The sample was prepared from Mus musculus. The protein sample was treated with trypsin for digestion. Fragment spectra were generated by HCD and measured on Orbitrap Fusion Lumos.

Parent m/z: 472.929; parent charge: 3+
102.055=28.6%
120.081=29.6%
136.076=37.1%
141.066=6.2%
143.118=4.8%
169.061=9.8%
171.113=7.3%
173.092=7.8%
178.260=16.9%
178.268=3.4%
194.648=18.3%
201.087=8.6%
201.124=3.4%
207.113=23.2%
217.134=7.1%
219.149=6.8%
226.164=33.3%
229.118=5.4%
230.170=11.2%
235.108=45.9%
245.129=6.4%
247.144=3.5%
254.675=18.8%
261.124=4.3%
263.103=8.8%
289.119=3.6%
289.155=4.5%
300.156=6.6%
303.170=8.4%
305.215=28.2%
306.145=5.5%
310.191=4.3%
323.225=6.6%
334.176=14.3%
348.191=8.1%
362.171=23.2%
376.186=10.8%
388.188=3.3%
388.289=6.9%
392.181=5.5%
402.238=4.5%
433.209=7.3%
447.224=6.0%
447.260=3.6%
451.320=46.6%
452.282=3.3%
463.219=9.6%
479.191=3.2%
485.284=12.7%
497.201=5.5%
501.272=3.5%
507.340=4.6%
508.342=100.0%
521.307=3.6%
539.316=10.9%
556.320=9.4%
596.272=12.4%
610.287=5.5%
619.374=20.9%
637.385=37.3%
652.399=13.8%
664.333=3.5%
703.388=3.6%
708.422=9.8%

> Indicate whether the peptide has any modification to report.
Yes, list a TMTpro tag on K10.

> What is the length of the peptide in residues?
It contains 10 residues.

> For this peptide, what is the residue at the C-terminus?
Residue: lysine (K).

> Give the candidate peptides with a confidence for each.
YAVFDLAEGK(tmtpro) (99%)

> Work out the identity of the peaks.
102.055 [imm(E)], 120.081 [imm(F)], 136.076 [imm(Y)], 143.118 [internal-AV-CO], 171.113 [internal-AV], 173.092 [internal-AE-CO], 201.087 [internal-AE], 201.124 [internal-DL-CO], 207.113 [a2], 219.149 [internal-VF-CO], 226.164 [y1 2+], 229.118 [internal-DL], 235.108 [b2], 247.144 [internal-VF], 254.675 [y2 2+], 263.103 [internal-FD], 300.156 [internal-DLA], 305.215 [intact tag], 310.191 [y3-H2O 2+], 334.176 [b3], 362.171 [internal-VFD], 376.186 [internal-FDL], 433.209 [internal-AVFD], 447.224 [internal-FDLA], 451.320 [y1], 508.342 [y2], 596.272 [b5], 619.374 [y3-H2O], 637.385 [y3], 708.422 [y4]